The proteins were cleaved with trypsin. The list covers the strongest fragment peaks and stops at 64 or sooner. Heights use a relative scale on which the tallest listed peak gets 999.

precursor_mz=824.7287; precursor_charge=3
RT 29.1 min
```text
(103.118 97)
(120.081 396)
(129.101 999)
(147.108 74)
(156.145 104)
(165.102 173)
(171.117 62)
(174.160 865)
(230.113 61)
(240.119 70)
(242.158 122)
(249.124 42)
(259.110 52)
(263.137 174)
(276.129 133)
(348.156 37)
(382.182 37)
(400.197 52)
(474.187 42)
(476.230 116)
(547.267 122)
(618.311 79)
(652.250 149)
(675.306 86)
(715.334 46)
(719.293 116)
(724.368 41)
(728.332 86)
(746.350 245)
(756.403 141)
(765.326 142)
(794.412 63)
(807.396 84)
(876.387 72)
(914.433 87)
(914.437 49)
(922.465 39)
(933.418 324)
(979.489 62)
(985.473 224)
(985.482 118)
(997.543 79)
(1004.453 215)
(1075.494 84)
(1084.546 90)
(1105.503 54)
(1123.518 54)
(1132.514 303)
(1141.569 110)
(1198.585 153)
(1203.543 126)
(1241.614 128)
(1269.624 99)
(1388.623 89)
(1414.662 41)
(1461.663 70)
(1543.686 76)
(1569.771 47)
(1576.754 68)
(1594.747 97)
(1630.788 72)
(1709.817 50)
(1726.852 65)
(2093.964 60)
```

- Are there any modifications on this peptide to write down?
  The answer is no.

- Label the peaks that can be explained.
  476.230,y_4
547.267,y_5 +A
618.311,y_6 +A
876.387,y_8 +EE
933.418,y_9 +G
1004.453,y_10 +A
1075.494,y_11 +A
1132.514,y_12 +G
1203.543,y_13 +A
1388.623,y_16 +GGA
1726.852,y_20
348.156,b_3 +FEA
675.306,b_8
746.350,b_9 +A
914.437,b_11 +PA
985.473,b_12 +A
1084.546,b_13 +V
1141.569,b_14 +G
1198.585,b_15 +G
1269.624,b_16 +A
129.101,y_1-H2O
1709.817,y_20-NH3
259.110,b_2-H2O
728.332,b_9-H2O
249.124,a_2
120.081,imm F

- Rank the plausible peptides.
  FEAGAAGAAPAAVGGAAGAAGEEAAAEEK
Probability: 0.99
Competing matches: none

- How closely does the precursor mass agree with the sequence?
  theoretical_mz=824.7261; error=+3.2 ppm.

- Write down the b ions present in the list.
  b3, b8, b9, b11, b12, b13, b14, b15 and b16.

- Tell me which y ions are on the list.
  y4, y5, y6, y8, y9, y10, y11, y12, y13, y16 and y20.

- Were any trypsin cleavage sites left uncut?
  Missed sites: 0.